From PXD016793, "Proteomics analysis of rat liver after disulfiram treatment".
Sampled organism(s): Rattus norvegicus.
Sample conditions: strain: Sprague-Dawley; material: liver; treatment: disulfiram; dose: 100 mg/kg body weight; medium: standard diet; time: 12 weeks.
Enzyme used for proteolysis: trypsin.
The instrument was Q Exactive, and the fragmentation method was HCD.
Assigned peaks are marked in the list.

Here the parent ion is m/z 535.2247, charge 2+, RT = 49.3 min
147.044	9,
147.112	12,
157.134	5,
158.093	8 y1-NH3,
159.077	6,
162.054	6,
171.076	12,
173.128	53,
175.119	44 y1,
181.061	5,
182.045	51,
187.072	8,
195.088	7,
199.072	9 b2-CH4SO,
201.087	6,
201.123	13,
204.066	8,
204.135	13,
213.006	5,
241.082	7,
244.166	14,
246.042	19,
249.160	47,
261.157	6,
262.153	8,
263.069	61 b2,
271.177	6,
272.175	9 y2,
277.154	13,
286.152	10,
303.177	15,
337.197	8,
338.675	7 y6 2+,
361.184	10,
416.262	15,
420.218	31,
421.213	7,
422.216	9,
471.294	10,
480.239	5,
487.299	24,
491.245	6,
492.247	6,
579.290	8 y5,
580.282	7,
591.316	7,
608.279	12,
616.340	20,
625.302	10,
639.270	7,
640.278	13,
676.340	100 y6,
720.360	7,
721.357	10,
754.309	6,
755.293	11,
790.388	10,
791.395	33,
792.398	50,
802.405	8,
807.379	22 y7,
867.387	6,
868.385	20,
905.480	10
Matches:
1. DM[Oxidation]MPGSYPR 0.99
Mods: oxidation on M2
Chemical formula: C44H68N12O15S2
Share of listed intensity explained: 26%
Cleavages seen: 5 of 8
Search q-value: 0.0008
Source protein: NADH dehydrogenase [ubiquinone] 1 beta subcomplex subunit 8, mitochondrial (Ndufb8, B2RYS8)
Residues: 35-43
Organism: Rattus norvegicus
Precursor neutral mass: 1068.435 Da
Residues the ladder does not order: D1-M2, G5-Y7